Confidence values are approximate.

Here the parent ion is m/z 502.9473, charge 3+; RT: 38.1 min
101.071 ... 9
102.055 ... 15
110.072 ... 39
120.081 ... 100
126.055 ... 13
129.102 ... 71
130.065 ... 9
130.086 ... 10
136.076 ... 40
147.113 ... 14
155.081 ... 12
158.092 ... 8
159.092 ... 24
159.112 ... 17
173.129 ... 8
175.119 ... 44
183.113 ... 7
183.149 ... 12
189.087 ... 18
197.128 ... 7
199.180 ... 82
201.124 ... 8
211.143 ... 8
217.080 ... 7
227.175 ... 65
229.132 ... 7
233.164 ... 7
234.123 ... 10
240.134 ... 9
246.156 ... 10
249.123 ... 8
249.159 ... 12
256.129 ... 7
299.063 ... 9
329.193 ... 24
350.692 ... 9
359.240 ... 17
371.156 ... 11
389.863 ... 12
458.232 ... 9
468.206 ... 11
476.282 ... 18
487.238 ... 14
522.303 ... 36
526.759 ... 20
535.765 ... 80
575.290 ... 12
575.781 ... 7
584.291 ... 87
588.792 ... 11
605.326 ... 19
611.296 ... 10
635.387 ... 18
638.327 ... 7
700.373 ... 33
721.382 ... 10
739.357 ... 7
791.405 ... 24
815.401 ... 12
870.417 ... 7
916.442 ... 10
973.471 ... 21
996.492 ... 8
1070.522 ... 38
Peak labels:
| m/z | ion |
|---|---|
| 175.119 | y1 |
| 329.193 | y3 |
| 458.232 | y4 |
| 700.373 | y7 |
| 350.692 | y7^2+ |
| 815.401 | y8 |
| 916.442 | y9 |
| 973.471 | y10 |
| 487.238 | y10^2+ |
| 1070.522 | y11 |
| 535.765 | y11^2+ |
| 584.291 | y12^2+ |
| 389.863 | y12^3+ |
| 227.175 | b2 |
| 158.092 | y1-17 |
| 526.759 | y11-18^2+ |
| 575.290 | y12-18^2+ |
| 575.781 | y12-17^2+ |
| 199.180 | a2 |
| 155.081 | internal-PG |
| 183.149 | internal-LP-28 |
| 189.087 | internal-TD-28 |
| 211.143 | internal-LP |
| 217.080 | internal-TD |
| 256.129 | internal-PGT |
| 371.156 | internal-PGTD |
| 468.206 | internal-PPGTD |
| 102.055 | Imm-E |
Assignment: LLLPPGTDGGKEGPR
How sure: 0.99
Next best: -
Monoisotopic mass: 1505.8202 Da | Precursor error: -0.1 ppm | Bonds covered: 10 of 14 | Source protein: Nesprin-2 (SYNE2, Q8WXH0) | Protein positions: 6494-6508 | Measured neutral mass: 1505.820 Da | Order taken from the database: G9-K11, G13-P14

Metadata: The sample was sourced from Homo sapiens. Proteolysis was carried out with trypsin. Fragmentation was carried out by HCD.